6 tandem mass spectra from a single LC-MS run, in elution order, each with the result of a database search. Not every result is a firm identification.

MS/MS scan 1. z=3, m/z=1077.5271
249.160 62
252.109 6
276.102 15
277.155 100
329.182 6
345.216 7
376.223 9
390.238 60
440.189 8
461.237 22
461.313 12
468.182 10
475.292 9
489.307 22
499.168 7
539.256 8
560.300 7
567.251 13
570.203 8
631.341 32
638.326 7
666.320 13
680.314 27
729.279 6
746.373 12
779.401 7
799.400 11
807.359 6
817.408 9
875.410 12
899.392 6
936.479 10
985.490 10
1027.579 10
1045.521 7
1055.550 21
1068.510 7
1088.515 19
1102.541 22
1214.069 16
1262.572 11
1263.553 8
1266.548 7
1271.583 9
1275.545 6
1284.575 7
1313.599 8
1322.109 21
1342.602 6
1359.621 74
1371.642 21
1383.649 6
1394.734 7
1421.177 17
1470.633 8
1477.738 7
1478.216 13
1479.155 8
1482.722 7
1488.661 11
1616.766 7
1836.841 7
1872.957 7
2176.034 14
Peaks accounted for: 249.160 (a2), 252.109 (int GH(cam)), 277.155 (b2), 329.182 (y3-H2O), 390.238 (b3), 461.237 (y4), 461.313 (a4), 468.182 (int TDGH(cam)), 489.307 (b4), 560.300 (y5), 631.341 (y6), 680.314 (y13++), 746.373 (y7), 875.410 (y8), 936.479 (b16++), 1045.521 (y10), 1055.550 (b9), 1088.515 (y20++), 1102.541 (y11), 1214.069 (y22++), 1262.572 (y12), 1271.583 (y23++), 1313.599 (y24-NH3++), 1322.109 (y24++), 1342.602 (y13-NH3), 1359.621 (y13), 1371.642 (y25++), 1394.734 (b12), 1421.177 (y26++), 1488.661 (y14), 1616.766 (y15), 1836.841 (y17), 2176.034 (y20)
Proposed peptide: YLIVVTDGH(cam)PLEGYKEPC(cam)GGLEDAVNEAK
Certainty: 75%
Precursor neutral mass: 3229.559 Da

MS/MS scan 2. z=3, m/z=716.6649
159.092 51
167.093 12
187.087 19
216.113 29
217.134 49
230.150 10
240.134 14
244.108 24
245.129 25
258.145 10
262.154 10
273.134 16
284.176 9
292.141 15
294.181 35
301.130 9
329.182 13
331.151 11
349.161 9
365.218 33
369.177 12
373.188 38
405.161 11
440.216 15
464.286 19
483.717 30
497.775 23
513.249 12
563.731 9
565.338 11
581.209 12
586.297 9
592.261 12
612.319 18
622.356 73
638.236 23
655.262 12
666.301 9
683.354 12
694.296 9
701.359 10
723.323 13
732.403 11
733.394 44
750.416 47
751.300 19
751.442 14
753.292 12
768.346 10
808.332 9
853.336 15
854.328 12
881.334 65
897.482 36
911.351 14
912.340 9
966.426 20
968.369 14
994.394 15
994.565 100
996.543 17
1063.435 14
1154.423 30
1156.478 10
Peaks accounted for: 159.092 (imm(W)), 240.134 (int GTV-H2O), 258.145 (int GTV), 273.134 (a2), 292.141 (int GPH), 294.181 (y2), 301.130 (b2), 329.182 (int GTVA), 365.218 (y3), 373.188 (int PFQ), 405.161 (int C(cam)PF), 464.286 (y4), 497.775 (y9++), 565.338 (y5), 592.261 (b5), 622.356 (y6), 732.403 (y7-H2O), 733.394 (y7-NH3), 750.416 (y7), 853.336 (a7), 881.334 (b7), 897.482 (y8)
Proposed peptide: (cam)-GWGPHC(cam)EIC(cam)PFQGTVAFK
Certainty: 40%
Other contenders: GWGPH(cam)C(cam)EIC(cam)PFQGTVAFK [30%]
The fragments leave the site open.
Precursor neutral mass: 2146.973 Da

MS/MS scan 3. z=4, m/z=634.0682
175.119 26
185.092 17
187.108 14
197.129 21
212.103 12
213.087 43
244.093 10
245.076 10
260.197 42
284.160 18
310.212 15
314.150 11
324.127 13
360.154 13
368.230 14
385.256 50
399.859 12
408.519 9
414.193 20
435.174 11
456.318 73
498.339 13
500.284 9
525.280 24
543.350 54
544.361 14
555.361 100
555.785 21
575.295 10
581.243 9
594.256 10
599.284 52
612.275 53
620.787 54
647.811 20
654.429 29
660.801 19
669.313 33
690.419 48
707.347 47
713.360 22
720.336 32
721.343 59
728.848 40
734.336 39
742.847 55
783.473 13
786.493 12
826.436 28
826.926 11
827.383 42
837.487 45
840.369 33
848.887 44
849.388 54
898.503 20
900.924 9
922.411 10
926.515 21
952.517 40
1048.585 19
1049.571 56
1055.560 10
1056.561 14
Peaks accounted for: 185.092 (int SP), 197.129 (int PV), 213.087 (int DP), 245.076 (int DE), 260.197 (y2), 284.160 (int SPV), 310.212 (int PVL), 360.154 (int DPF), 414.193 (b10+++), 435.174 (b3-NH3), 456.318 (y4), 543.350 (y5), 581.243 (b4), 594.256 (int PDFFS), 612.275 (b10-NH3++), 620.787 (b10++), 660.801 (b11-NH3++), 669.313 (b11++), 690.419 (y6), 734.336 (b12-NH3++), 742.847 (b12++), 837.487 (y7), 840.369 (b14-NH3++), 848.887 (b14++), 849.388 (b14++ isotope), 952.517 (y8), 1049.571 (y9)
Proposed peptide: (carb)-HRDETSLSRDPFPDFFSPVLK
Certainty: 50%
Precursor neutral mass: 2532.244 Da

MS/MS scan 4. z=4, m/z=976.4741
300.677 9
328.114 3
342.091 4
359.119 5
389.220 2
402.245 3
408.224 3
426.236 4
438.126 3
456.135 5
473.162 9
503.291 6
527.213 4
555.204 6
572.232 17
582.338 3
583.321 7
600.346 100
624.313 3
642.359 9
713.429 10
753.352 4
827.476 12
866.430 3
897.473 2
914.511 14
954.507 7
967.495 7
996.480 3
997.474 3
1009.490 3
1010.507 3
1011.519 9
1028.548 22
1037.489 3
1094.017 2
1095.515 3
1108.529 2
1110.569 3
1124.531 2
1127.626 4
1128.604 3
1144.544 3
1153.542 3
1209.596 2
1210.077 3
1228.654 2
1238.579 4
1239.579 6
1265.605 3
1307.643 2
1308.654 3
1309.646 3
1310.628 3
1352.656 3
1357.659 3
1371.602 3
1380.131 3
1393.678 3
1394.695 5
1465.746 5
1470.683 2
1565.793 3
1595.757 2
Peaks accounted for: 300.677 (y5++), 342.091 (b3-NH3), 359.119 (b3), 402.245 (y3), 426.236 (int NIPT), 456.135 (b4-NH3), 473.162 (b4), 503.291 (y4), 555.204 (b5-NH3), 572.232 (b5), 582.338 (y5-H2O), 583.321 (y5-NH3), 600.346 (y5), 713.429 (y6), 827.476 (y7), 866.430 (y15-NH3++), 897.473 (y8-NH3), 914.511 (y8), 1011.519 (y9-NH3), 1028.548 (y9), 1127.626 (y10), 1228.654 (y11), 1380.131 (b23-NH3++)
Proposed peptide: DNENVINEFS(fo)SELEKHQLYIDETVNSNIPTNLR
Certainty: 15%
Other contenders: DNENVINEFSS(fo)ELEKHQLYIDETVNSNIPTNLR [15%]
The fragments leave the site open.
Precursor neutral mass: 3901.867 Da

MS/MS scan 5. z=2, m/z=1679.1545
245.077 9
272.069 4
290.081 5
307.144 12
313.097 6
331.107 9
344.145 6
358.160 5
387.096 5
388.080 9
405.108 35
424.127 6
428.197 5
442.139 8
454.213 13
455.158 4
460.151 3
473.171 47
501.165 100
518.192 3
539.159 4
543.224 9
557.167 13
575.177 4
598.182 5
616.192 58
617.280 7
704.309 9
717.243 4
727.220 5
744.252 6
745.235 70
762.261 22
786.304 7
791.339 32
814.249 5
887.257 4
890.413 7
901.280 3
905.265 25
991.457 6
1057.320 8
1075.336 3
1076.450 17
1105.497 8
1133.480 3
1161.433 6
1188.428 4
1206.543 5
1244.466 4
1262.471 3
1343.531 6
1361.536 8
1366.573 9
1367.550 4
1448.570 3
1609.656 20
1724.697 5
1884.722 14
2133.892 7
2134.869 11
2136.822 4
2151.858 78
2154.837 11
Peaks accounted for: none made
Proposed peptide: no reliable match
Precursor neutral mass: 3356.294 Da

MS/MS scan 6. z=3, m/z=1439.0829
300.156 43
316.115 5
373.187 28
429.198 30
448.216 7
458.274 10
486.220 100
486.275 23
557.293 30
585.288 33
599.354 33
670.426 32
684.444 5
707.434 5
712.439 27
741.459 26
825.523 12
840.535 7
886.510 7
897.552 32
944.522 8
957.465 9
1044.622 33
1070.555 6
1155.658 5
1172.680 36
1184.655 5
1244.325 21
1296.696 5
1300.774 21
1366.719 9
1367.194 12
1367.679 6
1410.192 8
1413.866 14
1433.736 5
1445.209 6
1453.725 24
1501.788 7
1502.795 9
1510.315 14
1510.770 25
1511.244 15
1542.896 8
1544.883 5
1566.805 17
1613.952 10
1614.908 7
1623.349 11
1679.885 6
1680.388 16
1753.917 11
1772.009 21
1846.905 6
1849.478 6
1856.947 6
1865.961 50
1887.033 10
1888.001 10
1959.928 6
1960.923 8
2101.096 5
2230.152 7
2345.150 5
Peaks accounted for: 300.156 (b2), 316.115 (int EEG), 373.187 (int PQF), 429.198 (b3), 486.220 (b4), 486.275 (int PQFL), 557.293 (a5), 585.288 (b5), 599.354 (int PQFLI), 670.426 (y6), 707.434 (y13++), 712.439 (int PQFLIL), 741.459 (y7), 840.535 (y8), 886.510 (y17++), 897.552 (y9), 957.465 (b8), 1044.622 (y10), 1070.555 (b9), 1155.658 (y11-NH3), 1172.680 (y11), 1300.774 (y12), 1410.192 (y27++), 1413.866 (y13), 1445.209 (y28-NH3++), 1453.725 (y28++), 1542.896 (y14), 1566.805 (y30++), 1613.952 (y15), 1623.349 (y31++), 1679.885 (y32++), 1680.388 (y32++ isotope), 1772.009 (y17), 1856.947 (y35-H2O++), 1865.961 (y35++), 1887.033 (y18), 2230.152 (y21)
Proposed peptide: (cam)-IEEGVPQFLILISSGKSDDEVDDSAAELKQFGVAPLTIAR
Certainty: 75%
Precursor neutral mass: 4314.227 Da

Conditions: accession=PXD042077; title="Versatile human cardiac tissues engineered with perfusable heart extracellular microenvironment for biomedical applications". The sample comes from Sus scrofa domesticus. Recorded for this sample: material: decellularized heart extracellular matrix hydrogel. Peptides were generated by digestion with trypsin. Instrument and fragmentation method: Q Exactive HF, HCD.